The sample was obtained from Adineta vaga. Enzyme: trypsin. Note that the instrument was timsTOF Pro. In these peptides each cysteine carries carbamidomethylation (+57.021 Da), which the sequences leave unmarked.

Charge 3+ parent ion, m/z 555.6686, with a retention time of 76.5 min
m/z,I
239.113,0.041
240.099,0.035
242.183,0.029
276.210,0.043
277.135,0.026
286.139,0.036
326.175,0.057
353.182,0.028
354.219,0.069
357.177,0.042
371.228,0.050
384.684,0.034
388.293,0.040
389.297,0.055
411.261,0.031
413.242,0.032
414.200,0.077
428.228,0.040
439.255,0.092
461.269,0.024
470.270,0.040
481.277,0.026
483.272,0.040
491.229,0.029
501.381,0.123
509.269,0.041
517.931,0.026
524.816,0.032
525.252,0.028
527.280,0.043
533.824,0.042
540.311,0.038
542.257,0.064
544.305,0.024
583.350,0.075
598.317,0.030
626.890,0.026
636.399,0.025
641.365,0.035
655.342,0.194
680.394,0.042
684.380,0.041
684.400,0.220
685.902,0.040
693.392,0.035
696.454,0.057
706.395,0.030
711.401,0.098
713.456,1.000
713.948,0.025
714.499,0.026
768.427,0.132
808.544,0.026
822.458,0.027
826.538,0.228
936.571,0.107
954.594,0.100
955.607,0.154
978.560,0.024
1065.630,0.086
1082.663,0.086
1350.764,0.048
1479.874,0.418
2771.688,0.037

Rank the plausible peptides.
- AIIDGLQQLPDLIKK - firm

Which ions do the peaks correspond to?
* 388.293 = y3
* 501.381 = y4
* 713.456 = y6
* 826.538 = y7
* 954.594 = y8
* 1082.663 = y9
* 626.890 = y11(2+)
* 684.400 = y12(2+)
* 413.242 = b4
* 470.270 = b5
* 583.350 = b6
* 711.401 = b7
* 808.544 = y7-H2O
* 936.571 = y8-H2O
* 1065.630 = y9-NH3
* 1350.764 = y12-NH3
* 693.392 = b7-H2O
* 286.139 = int(IDG)
* 326.175 = int(LPD)
* 414.200 = int(DGLQ)
* 439.255 = int(LPDL)

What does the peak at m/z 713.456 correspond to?
For m/z 713.456, the assignment is y6: the last 6 residues (PDLIKK), charge 1+.

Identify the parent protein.
glutamine--fructose-6-phosphate transaminase (isomerizing) (EDS130_LOCUS31425, A0A815ELI7, Adineta ricciae), residues 546 to 560; the same sequence is also encoded elsewhere (other genes: 1).